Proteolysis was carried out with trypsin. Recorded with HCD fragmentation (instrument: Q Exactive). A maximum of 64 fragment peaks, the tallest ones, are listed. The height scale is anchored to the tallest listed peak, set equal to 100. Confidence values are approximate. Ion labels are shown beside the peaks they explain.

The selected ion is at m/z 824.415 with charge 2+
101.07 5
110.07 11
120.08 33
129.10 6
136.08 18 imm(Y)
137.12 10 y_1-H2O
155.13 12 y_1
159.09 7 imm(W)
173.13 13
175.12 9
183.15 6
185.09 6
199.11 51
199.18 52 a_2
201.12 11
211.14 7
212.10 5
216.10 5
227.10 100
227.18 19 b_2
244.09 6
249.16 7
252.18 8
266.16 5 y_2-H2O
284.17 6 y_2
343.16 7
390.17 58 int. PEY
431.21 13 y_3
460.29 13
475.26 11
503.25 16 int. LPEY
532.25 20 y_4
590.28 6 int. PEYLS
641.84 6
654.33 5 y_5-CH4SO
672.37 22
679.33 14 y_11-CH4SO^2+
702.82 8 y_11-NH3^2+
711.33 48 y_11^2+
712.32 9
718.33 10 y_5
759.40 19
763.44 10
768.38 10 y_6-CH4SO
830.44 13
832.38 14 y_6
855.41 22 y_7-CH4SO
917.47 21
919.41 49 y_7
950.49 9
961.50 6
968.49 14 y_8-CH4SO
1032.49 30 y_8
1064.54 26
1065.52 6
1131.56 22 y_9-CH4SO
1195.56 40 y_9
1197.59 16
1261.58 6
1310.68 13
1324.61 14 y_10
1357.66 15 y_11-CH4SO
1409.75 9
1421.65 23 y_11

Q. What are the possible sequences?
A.
- ILPEYLSNWTM(+15.99)EK(+8.01): 0.99

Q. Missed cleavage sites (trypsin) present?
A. Missed cleavages: none.

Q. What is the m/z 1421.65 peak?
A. Peak at m/z 1421.65, assigned y_11: the last 11 residues (PEYLSNWTMEK), charge 1+.

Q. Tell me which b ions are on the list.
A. b2.